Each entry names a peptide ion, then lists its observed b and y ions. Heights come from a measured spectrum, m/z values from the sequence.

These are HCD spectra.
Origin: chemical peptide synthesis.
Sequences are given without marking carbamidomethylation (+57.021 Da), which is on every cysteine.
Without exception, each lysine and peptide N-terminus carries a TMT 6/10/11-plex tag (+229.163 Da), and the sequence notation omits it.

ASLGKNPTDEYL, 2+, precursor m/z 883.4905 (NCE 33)
> 295.165[20] y2
> 301.207[120] b1
> 388.239[80] b2
> 501.323[100] b3
> 515.326[230] b6^2
> 558.345[20] b4
> 563.853[30] b7^2
> 614.377[110] b8^2
> 671.890[1000] b9^2
> 736.411[500] b10^2
> 737.335[50] y6
> 817.943[300] b11^2
> 915.603[30] b5
> 1029.646[60] b6
> 1265.657[30] y9
> 1378.742[10] y10
> 1465.774[20] y11

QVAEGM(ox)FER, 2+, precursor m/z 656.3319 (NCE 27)
> 175.119[1000] y1
> 304.162[40] y2
> 358.229[860] b1
> 451.230[50] y3
> 457.297[380] b2
> 528.334[200] b3
> 655.287[310] y5
> 714.398[100] b5
> 784.329[40] y6
> 855.367[130] y7
> 861.434[150] b6
> 954.435[180] y8
> 1008.502[50] b7
> 1137.545[170] b8

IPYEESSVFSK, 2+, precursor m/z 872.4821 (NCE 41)
> 343.254[1000] b1
> 376.276[450] y1
> 440.307[50] b2
> 463.308[560] y2
> 603.370[50] b3
> 610.376[600] y3
> 709.445[150] y4
> 732.413[80] b4
> 796.477[150] y5
> 861.456[50] b5
> 883.509[170] y6
> 948.488[40] b6
> 1012.551[80] y7
> 1035.520[50] b7
> 1134.588[10] b8
> 1141.594[60] y8
> 1304.657[20] y9
> 1401.710[100] y10

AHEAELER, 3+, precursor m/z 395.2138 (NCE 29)
> 175.119[370] y1
> 219.637[650] b2^2
> 284.158[770] b3^2
> 301.207[440] b1
> 304.162[190] y2
> 319.677[370] b4^2
> 384.198[180] b5^2
> 417.246[420] y3
> 438.266[1000] b2
> 440.740[20] b6^2
> 442.217[20] y7^2
> 546.288[590] y4
> 567.309[110] b3
> 617.325[710] y5
> 638.346[30] b4
> 746.368[220] y6
> 767.389[50] b5

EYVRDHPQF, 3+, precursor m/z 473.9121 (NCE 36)
> 166.086[50] y1
> 294.145[20] y2
> 359.213[40] b1
> 389.226[60] b4^2
> 391.198[40] y3
> 446.740[1000] b5^2
> 515.269[760] b6^2
> 522.276[70] b2
> 563.796[40] b7^2
> 621.345[40] b3
> 627.825[30] b8^2
> 892.473[50] b5

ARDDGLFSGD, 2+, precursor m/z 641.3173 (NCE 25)
> 191.066[126] y2
> 278.098[305] y3
> 425.167[263] y4
> 429.238[274] b6^2
> 502.772[547] b7^2
> 546.288[1000] b8^2
> 572.335[547] b3
> 574.799[716] b9^2
> 595.272[390] y6
> 687.362[600] b4
> 710.299[189] y7
> 857.468[158] b6
> 1004.536[337] b7

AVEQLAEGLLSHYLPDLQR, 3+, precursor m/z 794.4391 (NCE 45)
> 175.119[290] y1
> 301.207[250] b1
> 303.178[60] y2
> 400.276[300] b2
> 416.262[510] y3
> 529.318[540] b3
> 531.289[30] y4
> 628.341[250] y5
> 657.377[1000] b4
> 741.425[170] y6
> 770.461[460] b5
> 841.498[220] b6
> 904.489[200] y7
> 970.541[160] b7
> 1027.562[300] b8
> 1041.548[80] y8
> 1128.580[60] y9
> 1140.646[70] b9
> 1241.664[20] y10
> 1253.730[20] b10

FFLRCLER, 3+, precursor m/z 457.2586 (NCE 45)
> 175.119[870] y1
> 289.142[20] y4^2
> 304.162[150] y2
> 367.192[40] y5^2
> 377.239[1000] b1
> 397.250[200] b4^2
> 417.246[200] y3
> 423.734[20] y6^2
> 477.265[40] b5^2
> 497.269[30] y7^2
> 524.307[530] b2
> 577.276[340] y4
> 637.391[130] b3

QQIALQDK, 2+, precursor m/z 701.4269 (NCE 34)
> 358.229[470] b1
> 376.276[1000] y1
> 486.287[530] b2
> 491.303[180] y2
> 599.371[380] b3
> 619.361[240] y3
> 670.409[360] b4
> 732.445[200] y4
> 783.493[210] b5
> 803.482[410] y5
> 911.551[100] b6
> 916.567[180] y6
> 1026.578[320] b7
> 1044.625[190] y7

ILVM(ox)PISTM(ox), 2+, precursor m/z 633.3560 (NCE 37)
> 166.053[500] y1
> 267.101[230] y2
> 343.254[160] b1
> 354.133[70] y3
> 456.338[380] b2
> 555.407[1000] b3
> 564.270[40] y5
> 702.442[960] b4
> 799.495[40] b5
> 912.579[100] b6
> 999.611[30] b7

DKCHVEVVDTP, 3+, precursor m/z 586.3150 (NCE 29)
> 116.071[1000] y1
> 217.118[240] y2
> 345.197[60] b1
> 431.746[20] b3^2
> 500.276[280] b4^2
> 549.810[300] b5^2
> 614.331[770] b6^2
> 663.866[760] b7^2
> 713.400[390] b8^2
> 770.913[880] b9^2
> 821.437[220] b10^2

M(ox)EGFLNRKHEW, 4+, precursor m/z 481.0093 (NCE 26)
> 205.097[167] y1
> 377.206[167] b1
> 453.589[83] y8^3
> 472.596[167] y9^3
> 484.280[83] b8^3
> 506.248[167] b2
> 529.966[750] b9^3
> 549.804[583] y6^2
> 563.270[333] b3
> 572.980[667] b10^3
> 606.346[1000] y7^2
> 679.880[417] y8^2
> 708.391[167] y9^2
> 710.338[167] b4